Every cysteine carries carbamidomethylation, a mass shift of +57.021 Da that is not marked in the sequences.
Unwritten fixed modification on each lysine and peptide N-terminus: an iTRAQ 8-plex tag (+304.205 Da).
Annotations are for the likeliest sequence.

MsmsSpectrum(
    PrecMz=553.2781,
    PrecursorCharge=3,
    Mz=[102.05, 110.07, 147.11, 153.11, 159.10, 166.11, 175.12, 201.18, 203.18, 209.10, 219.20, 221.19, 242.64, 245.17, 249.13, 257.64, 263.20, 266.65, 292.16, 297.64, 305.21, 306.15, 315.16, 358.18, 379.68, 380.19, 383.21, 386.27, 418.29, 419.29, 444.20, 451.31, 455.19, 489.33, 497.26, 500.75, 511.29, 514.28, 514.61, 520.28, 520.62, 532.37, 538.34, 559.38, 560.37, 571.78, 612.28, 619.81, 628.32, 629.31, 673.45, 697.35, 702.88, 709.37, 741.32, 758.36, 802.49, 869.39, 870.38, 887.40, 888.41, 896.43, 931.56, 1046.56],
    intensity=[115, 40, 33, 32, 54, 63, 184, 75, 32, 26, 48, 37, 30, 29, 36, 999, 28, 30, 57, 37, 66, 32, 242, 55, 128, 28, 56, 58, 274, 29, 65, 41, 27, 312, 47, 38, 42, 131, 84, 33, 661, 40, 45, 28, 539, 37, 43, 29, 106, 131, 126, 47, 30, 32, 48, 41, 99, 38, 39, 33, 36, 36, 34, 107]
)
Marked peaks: y1 175.12, y2^2 166.11, b1 418.29, b2 489.33, b3 560.37, b4 673.45, b5 802.49, b7 1046.56, y5-H3PO4 514.28, y5-H3PO4^2 257.64, y6-H3PO4 629.31, y6-H3PO4^2 315.16, y7-H3PO4 758.36, y7-H3PO4^2 379.68, y8-H3PO4 887.40, y8-H3PO4^2 444.20, y9-H3PO4^2 500.75, y11-H3PO4^2 571.78, a3 532.37, prec-H3PO4^3 520.62, imm(E) 102.05, whole tag 305.21, y8-H3PO4 13C 888.41
Interpretation: LAAIEEDGGS[Phospho]RR (99%)
Mods: phosphorylation on S10 | Precursor mass error: -0.9 ppm | Share of listed intensity explained: 72% | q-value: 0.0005 | Protein match: Phospholipid-transporting ATPase (ATPase-P4, B7G6C5) | Protein's organism: Phaeodactylum tricornutum | Neutral mass: 1656.812 Da | Residues the ladder does not order: E6-D7, G8-S10

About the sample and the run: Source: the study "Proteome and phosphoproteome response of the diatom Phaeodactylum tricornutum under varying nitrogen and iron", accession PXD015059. This sample is of Phaeodactylum tricornutum origin. Sample details: material: cells. Peptides were produced with trypsin as the protease. The data come from LTQ Orbitrap Velos.